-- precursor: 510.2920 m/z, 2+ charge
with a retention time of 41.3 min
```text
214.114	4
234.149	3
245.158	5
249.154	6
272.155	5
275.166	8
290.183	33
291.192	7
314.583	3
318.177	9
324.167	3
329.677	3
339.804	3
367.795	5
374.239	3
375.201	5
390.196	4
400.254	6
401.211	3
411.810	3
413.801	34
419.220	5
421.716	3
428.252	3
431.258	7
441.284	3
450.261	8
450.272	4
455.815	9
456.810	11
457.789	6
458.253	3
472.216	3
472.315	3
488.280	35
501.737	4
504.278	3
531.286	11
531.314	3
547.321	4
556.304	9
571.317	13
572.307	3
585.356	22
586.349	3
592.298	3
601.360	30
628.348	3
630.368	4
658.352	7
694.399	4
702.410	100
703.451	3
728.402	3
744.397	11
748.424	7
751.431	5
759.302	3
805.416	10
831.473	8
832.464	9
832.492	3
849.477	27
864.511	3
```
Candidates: {"(cam)-LFTIGGVQK": "highly likely, 85%", "none of these": "less likely, 15%"}
Molecular formula: C47H78N12O13; Mass error: -11.4 ppm; Share of listed intensity explained: 48%; Backbone bonds with an ion: 7 of 8; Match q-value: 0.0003; Protein match: WD repeat and HMG-box DNA-binding protein 1 (WDHD1, O75717); Taxon: Homo sapiens; Order not fixed by the main ion series: Q8-K9
Matched peaks: 275.17 -> y2, 290.18 -> a2, 318.18 -> b2, 374.24 -> y3, 401.21 -> b3-H2O, 431.26 -> y4, 488.28 -> y5, 571.32 -> b5-H2O, 601.36 -> y6, 702.41 -> y7, 831.47 -> y8-H2O, 849.48 -> y8

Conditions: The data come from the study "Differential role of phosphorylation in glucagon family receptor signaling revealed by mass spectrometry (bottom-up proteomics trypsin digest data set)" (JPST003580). This sample is of Homo sapiens origin. Recorded for this sample: strain: FreeStyle 293-F; material: cells; treatment: vehicle (DMSO); time: 10 min. The digestion used trypsin.